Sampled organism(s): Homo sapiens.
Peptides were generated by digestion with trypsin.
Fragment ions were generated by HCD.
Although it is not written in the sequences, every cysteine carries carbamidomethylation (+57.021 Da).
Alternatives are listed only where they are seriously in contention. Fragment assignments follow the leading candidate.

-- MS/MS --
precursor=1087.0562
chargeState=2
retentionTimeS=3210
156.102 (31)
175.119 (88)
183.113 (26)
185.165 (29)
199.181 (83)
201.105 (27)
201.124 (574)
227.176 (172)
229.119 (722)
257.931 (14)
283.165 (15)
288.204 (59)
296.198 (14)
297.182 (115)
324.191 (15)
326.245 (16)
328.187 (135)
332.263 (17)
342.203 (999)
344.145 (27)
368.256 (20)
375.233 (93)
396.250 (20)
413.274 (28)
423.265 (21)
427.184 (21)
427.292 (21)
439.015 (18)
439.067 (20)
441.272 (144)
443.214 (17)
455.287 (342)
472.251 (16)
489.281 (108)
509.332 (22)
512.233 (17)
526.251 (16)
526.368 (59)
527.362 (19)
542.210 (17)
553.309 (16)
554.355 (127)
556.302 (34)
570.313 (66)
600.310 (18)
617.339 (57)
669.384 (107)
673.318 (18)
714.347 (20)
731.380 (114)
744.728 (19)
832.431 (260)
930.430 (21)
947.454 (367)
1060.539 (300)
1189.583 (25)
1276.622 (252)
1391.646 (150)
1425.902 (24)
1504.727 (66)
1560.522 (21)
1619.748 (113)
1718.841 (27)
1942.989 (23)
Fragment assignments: 175.119 = y1, 288.204 = y2, 375.233 = y3, 489.281 = y4, 617.339 = y5, 731.380 = y6, 832.431 = y7, 947.454 = y8, 1060.539 = y9, 1189.583 = y10, 1276.622 = y11, 1391.646 = y12, 1504.727 = y13, 1619.748 = y14, 229.119 = b2, 342.203 = b3, 455.287 = b4, 554.355 = b5, 669.384 = b6, 472.251 = y4-17, 600.310 = y5-17, 714.347 = y6-17, 930.430 = y8-17, 324.191 = b3-18, 201.124 = a2, 427.292 = a4, 199.181 = int IL-28, 227.176 = int IL, 326.245 = int LLV, 328.187 = int LVD, 344.145 = int DLN(+0.98), 441.272 = int LLVD, 443.214 = int VDLN(+0.98)
Putative peptide: DILLVDLN(+0.98)SEIDTNQNSLR (0.99)
Modifications: deamidation on N8
Error: +3.1 ppm
Matched intensity: 87%
Bond coverage: 17 of 18
Protein: Disabled homolog 2 (DAB2, P98082)
Organism: Homo sapiens
Observed mass: 2172.098 Da
Order not fixed by the main ion series: D1-I2